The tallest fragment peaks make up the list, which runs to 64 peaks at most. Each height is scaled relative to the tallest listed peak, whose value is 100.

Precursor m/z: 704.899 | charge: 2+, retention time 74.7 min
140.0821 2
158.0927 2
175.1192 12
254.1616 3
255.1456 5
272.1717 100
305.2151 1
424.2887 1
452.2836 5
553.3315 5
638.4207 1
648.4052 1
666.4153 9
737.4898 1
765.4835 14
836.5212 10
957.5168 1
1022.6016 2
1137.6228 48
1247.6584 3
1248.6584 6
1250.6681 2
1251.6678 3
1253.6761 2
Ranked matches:
- (tmtpro)-FTLVAWDPR (firm)
Modified residues: a TMTpro tag on the N-terminus
Share of listed intensity explained: 92%
Bonds covered: 8 of 8
Protein match: Serine hydrolase BPHL (Bphl, Q8R164)
Protein positions: 89-97
Organism: Mus musculus
Peak identities: 272.1717 = y2 | 1137.6228 = b7 | 765.4835 = b4 | 175.1192 = y1 | 836.5212 = b5 | 666.4153 = b3 | 452.2836 = b1 | 255.1456 = y2-NH3 | 553.3315 = b2 | 254.1616 = y2-H2O | 1022.6016 = b6 | 158.0927 = y1-NH3 | 638.4207 = a3 | 648.4052 = b3-H2O | 737.4898 = a4 | 424.2887 = a1 | 957.5168 = y8 | 305.2151 = tag ion

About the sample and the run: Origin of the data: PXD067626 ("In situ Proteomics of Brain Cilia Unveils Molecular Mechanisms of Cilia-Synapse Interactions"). Species: Mus musculus. Conditions of this sample: extract: streptavidin-enriched biotinylated proteins; fraction: fraction 10. Digested with trypsin. The method of fragmentation was HCD.